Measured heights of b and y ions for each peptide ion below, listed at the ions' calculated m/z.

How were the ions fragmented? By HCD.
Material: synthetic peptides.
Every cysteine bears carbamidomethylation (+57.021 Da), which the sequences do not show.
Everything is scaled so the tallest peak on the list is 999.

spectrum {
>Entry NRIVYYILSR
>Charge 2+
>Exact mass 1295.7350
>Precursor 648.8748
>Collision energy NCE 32
175.119=999 [y1]
262.151=154 [y2]
271.151=560 [b2]
375.235=165 [y3]
384.235=77 [b3]
405.219=110 [b6++]
461.761=88 [b7++]
483.304=132 [b4]
488.319=165 [y4]
518.303=33 [b8++]
561.819=22 [b9++]
591.853=143 [y9++]
646.367=318 [b5]
651.382=395 [y5]
809.430=560 [b6]
814.446=736 [y6]
913.514=801 [y7]
922.515=637 [b7]
1026.598=922 [y8]
1035.599=340 [b8]
1122.631=307 [b9]
}

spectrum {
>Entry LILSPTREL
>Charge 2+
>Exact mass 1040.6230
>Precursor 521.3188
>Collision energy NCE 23
227.175=629 [b2]
261.145=60 [y2]
308.177=120 [y5++]
340.259=140 [b3]
351.693=20 [y6++]
408.235=90 [y7++]
427.292=110 [b4]
455.771=20 [b8++]
464.777=20 [y8++]
615.346=440 [y5]
702.378=500 [y6]
815.462=999 [y7]
928.546=30 [y8]
}

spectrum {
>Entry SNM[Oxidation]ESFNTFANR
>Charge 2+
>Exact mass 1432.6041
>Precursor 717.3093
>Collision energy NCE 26
175.119=100 [y1]
202.082=210 [b2]
289.162=240 [y2]
349.118=270 [b3]
360.199=410 [y3]
478.160=230 [b4]
507.267=390 [y4]
565.192=100 [b5]
608.315=300 [y5]
616.772=490 [y10++]
673.793=70 [y11++]
712.261=40 [b6]
722.358=599 [y6]
826.304=40 [b7]
869.426=619 [y7]
927.351=60 [b8]
956.458=999 [y8]
1085.501=639 [y9]
1232.536=120 [y10]
}

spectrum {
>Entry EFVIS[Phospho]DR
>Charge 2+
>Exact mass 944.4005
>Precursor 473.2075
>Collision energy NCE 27
175.119=200 [y1]
277.118=529 [b2]
285.618=220 [y4++]
290.146=220 [y2]
335.152=450 [y5++]
376.187=100 [b3]
408.686=60 [y6++]
457.144=999 [y3]
570.228=330 [y4]
669.297=480 [y5]
816.365=30 [y6]
}

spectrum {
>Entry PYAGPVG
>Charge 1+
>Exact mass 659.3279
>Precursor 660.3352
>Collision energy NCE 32
261.123=739 [b2]
272.160=999 [y3]
329.182=569 [y4]
332.160=539 [b3]
389.182=490 [b4]
400.219=200 [y5]
486.235=130 [b5]
563.282=150 [y6]
585.303=300 [b6]
}

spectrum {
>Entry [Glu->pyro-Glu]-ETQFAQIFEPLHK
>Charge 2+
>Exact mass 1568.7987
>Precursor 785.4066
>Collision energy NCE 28
147.113=110 [y1]
213.087=20 [b2]
284.172=210 [y2]
341.146=859 [b3]
397.256=20 [y3]
488.214=999 [b4]
494.309=779 [y4]
506.285=30 [y8++]
541.803=60 [y9++]
559.251=789 [b5]
615.338=110 [y10++]
623.351=240 [y5]
679.367=30 [y11++]
687.310=240 [b6]
770.420=809 [y6]
800.394=350 [b7]
883.504=589 [y7]
947.462=40 [b8]
1011.562=410 [y8]
1076.505=10 [b9]
1082.599=350 [y9]
1229.668=110 [y10]
1423.700=40 [b12]
}

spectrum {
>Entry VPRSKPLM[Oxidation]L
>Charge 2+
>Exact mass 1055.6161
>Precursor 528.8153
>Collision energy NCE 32
132.102=166 [y1]
197.128=67 [b2]
279.137=699 [y2]
333.208=133 [b6++]
353.230=100 [b3]
389.750=500 [b7++]
392.221=33 [y3]
463.268=633 [b8++]
479.281=466 [y8++]
489.274=266 [y4]
568.357=932 [b5]
665.409=100 [b6]
778.493=999 [b7]
860.502=33 [y7]
957.555=133 [y8]
}